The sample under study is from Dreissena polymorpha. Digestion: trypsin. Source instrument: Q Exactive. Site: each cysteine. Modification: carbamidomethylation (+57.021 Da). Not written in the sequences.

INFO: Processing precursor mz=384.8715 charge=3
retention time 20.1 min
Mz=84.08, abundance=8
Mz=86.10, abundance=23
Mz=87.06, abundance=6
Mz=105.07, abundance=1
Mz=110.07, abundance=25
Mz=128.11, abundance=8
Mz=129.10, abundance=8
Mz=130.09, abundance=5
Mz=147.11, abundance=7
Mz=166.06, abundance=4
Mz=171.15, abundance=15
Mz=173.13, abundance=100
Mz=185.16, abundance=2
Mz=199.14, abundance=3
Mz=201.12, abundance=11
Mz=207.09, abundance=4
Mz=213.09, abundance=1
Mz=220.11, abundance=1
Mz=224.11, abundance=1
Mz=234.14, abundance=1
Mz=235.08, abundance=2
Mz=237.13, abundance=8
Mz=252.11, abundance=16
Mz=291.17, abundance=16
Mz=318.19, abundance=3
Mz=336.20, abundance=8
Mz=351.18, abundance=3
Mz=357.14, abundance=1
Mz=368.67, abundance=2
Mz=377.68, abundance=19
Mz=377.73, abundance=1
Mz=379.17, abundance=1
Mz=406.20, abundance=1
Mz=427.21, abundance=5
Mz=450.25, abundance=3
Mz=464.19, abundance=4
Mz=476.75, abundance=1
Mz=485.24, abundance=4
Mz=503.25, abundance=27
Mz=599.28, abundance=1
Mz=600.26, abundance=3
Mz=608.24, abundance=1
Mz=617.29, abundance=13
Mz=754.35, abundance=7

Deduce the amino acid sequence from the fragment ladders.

The precursor sits at m/z 384.8715 with charge 3+, so the neutral mass is 1151.593 Da.

Reading from the C-terminal end, the y series starts at water plus a proton (19.018):
y1 147.11: +128.09 = K
y2 234.14: +87.03 = S
y3 291.17: +57.03 = G
y4 406.20: +115.03 = D
y5 503.25: +97.05 = P
y6 617.29: +114.04 = N
y7 754.35: +137.06 = H
Whole peptide (MH+) minus the last y ion: 398.25 = a stretch that the mass alone does not identify

The steps fix <398.25>HNPDGSK, where a mass stands for residues that they leave open.

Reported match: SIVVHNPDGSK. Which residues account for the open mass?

The gap of 398.25 is SIVV, calculated 398.253.
The peptide's calculated mass is 1151.593 Da.

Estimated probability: 99%
Assignments: K-NH3 immonium at 84.08; L/I immonium at 86.10; N immonium at 87.06; H immonium at 110.07; y1-H2O at 129.10; y1-NH3 at 130.09; y1 at 147.11; internal VV-CO at 171.15; a2 at 173.13; internal VV at 199.14; b2 at 201.12; internal PD at 213.09; internal HN-CO at 224.11; y2 at 234.14; internal VH at 237.13; internal HN at 252.11; y3 at 291.17; internal VVH at 336.20; internal VHN at 351.18; internal PDGS at 357.14; y7-H2O 2+ at 368.67; y7 2+ at 377.68; y4 at 406.20; y8 2+ at 427.21; internal VVHN at 450.25; internal HNPD at 464.19; y9 2+ at 476.75; y5-H2O at 485.24; y5 at 503.25; y6-H2O at 599.28; y6-NH3 at 600.26; y6 at 617.29; y7 at 754.35